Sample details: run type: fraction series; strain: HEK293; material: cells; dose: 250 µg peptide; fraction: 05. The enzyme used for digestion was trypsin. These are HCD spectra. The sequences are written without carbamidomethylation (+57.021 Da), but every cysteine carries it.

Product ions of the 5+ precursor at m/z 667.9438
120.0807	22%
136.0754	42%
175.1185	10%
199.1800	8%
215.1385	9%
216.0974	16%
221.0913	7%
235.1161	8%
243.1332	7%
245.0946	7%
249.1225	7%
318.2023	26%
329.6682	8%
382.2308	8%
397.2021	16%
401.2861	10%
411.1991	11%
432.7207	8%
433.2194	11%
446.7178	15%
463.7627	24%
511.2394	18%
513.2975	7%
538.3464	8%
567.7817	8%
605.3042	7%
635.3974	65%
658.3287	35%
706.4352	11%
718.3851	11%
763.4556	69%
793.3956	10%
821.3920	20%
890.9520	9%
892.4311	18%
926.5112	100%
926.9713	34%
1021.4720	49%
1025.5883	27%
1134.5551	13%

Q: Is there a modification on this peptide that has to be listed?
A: Modified: yes (oxidation on M18).

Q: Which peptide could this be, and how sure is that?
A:
1) FERPQYAEILLAHPDAPM(+15.99)SQVYGAPHLLR | confident

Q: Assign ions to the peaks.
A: 175.12 y1 +R, 401.29 y3 +LL, 538.35 y4 +H, 635.40 y5 +P, 318.20 y5^2, 706.44 y6 +A, 763.46 y7 +G, 382.23 y7^2, 926.51 y8 +Y, 463.76 y8^2, 1025.59 y9 +V, 513.30 y9^2, 433.22 b3 +FER, 658.33 b5 +PQ, 329.67 b5^2, 821.39 b6 +Y, 411.20 b6^2, 892.43 b7 +A, 446.72 b7^2, 1021.47 b8 +E, 511.24 b8^2, 1134.56 b9 +I, 567.78 b9^2, 890.95 b15^2, 249.12 a2, 793.40 a6, 215.14 EI-CO internal, 216.10 SQ internal, 221.09 YG internal, 235.12 HP internal, 243.13 EI internal, 245.09 PM(+15.99) internal, 120.08 imm F, 136.08 imm Y

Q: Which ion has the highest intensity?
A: For m/z 926.5112, the assignment is y8: the last 8 residues (YGAPHLLR), charge 1+.

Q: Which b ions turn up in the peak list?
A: b3, b5, b6, b7, b8, b9 and b15.

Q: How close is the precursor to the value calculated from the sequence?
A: The m/z calculates to 667.9457, so the error is -2.8 ppm.

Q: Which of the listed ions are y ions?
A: y1, y3, y4, y5, y6, y7, y8 and y9.